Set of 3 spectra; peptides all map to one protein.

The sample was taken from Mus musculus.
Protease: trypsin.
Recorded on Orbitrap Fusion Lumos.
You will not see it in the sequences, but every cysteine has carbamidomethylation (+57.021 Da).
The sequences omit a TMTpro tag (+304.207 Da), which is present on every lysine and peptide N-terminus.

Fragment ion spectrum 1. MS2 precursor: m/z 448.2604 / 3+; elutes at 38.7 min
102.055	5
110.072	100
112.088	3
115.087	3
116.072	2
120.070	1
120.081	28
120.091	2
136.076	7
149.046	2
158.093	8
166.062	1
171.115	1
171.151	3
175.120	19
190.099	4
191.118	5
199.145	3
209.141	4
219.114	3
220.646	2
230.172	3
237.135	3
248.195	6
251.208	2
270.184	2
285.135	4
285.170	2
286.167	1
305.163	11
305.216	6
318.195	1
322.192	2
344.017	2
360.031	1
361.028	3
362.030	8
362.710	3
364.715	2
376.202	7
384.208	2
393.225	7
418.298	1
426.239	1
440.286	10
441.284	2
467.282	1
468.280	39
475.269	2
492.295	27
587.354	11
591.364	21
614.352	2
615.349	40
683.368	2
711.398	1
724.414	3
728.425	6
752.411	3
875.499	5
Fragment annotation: 175.120 y1 | 322.192 y2 | 393.225 y3 | 492.295 y4 | 591.364 y5 | 728.425 y6 | 364.715 y6++ | 875.499 y7 | 468.280 b1 | 615.349 b2 | 752.411 b3 | 426.239 b4++ | 158.093 y1-NH3 | 305.163 y2-NH3 | 376.202 y3-NH3 | 475.269 y4-NH3 | 711.398 y6-NH3 | 440.286 a1 | 587.354 a2 | 724.414 a3 | 171.115 int VA | 171.151 int VV-CO | 191.118 int AF-CO | 199.145 int VV | 209.141 int HV-CO | 219.114 int AF | 237.135 int HV | 270.184 int VVA | 285.135 int FH | 384.208 int FHV | 110.072 Imm-H | 112.088 Imm-R-NH3 | 120.081 Imm-F | 136.076 Imm-Y | 305.216 cleaved tag
Peptide: YFHVVAFR, 0.99

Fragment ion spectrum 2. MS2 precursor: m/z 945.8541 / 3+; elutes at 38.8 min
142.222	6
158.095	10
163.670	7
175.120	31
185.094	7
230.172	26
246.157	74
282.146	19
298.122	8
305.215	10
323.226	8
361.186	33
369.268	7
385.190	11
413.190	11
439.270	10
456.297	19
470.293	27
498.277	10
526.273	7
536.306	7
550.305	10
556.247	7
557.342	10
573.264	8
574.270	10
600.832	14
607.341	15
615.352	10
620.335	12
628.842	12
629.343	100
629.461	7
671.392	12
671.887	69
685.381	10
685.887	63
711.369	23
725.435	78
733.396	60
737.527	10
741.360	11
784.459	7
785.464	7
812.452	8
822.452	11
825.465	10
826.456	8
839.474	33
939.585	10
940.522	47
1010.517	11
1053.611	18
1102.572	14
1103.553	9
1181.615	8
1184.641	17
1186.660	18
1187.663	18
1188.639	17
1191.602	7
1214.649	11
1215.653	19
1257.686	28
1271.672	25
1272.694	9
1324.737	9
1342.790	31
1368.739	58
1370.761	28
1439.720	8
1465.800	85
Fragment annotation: 175.120 y1 | 246.157 y2 | 456.297 y4 | 557.342 y5 | 725.435 y7 | 839.474 y8 | 940.522 y9 | 1053.611 y10 | 1184.641 y11 | 1271.672 y12 | 1368.739 y13 | 1465.800 y14 | 733.396 y14++ | 737.527 b1 | 369.268 b1++ | 939.585 b3 | 470.293 b3++ | 550.305 b4++ | 600.832 b5++ | 1257.686 b6 | 629.343 b6++ | 1370.761 b7 | 685.887 b7++ | 826.456 b10++ | 158.095 y1-NH3 | 439.270 y4-NH3 | 822.452 y8-NH3 | 620.335 b6-H2O++ | 1181.615 b17-H2O++ | 185.094 int PS | 282.146 int PPS | 413.190 int PPSM | 526.273 int PPSML | 305.215 cleaved tag
Peptide: KSDCTGLPPSMLTNPATPLAR, 0.99

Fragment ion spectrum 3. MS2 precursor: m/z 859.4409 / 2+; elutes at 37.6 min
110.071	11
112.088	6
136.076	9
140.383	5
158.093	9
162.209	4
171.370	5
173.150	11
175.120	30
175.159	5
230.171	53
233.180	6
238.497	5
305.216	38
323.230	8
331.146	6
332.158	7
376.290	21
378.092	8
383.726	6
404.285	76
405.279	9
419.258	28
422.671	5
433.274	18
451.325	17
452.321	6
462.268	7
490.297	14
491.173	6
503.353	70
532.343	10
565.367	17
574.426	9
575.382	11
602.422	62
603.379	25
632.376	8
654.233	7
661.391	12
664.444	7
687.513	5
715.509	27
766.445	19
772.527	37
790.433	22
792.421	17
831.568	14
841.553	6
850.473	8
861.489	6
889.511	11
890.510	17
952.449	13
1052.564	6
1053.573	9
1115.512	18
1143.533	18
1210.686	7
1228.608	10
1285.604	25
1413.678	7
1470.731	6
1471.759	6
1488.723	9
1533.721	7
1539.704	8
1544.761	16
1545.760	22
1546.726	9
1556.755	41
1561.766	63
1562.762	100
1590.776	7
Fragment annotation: 175.120 y1 | 462.268 y4 | 632.376 y6 | 792.421 y7 | 952.449 y8 | 1115.512 y9 | 1228.608 y10 | 1285.604 y11 | 433.274 b1 | 490.297 b2 | 603.379 b3 | 766.445 b4 | 1143.533 b7 | 158.093 y1-NH3 | 332.158 y3-NH3 | 405.279 a1 | 575.382 a3 | 112.088 Imm-R-NH3 | 136.076 Imm-Y | 305.216 cleaved tag
Peptide: QGIYCCGLLSSR, 0.99
Apparently also in the isolation window: NIEEVYVGGK (2+, m/z 858.50): 451.325 y1 | 532.343 b2 | 565.367 y3 | 661.391 b3 | 790.433 b4 | 1052.564 b6

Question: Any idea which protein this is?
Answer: PiggyBac transposable element-derived protein 5 (Pgbd5, D3YZI9).

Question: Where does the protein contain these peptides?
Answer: YFHVVAFR (213-220), QGIYCCGLLSSR (357-368), KSDCTGLPPSMLTNPATPLAR (369-389).

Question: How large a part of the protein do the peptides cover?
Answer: 41 of its 523 residues (8%).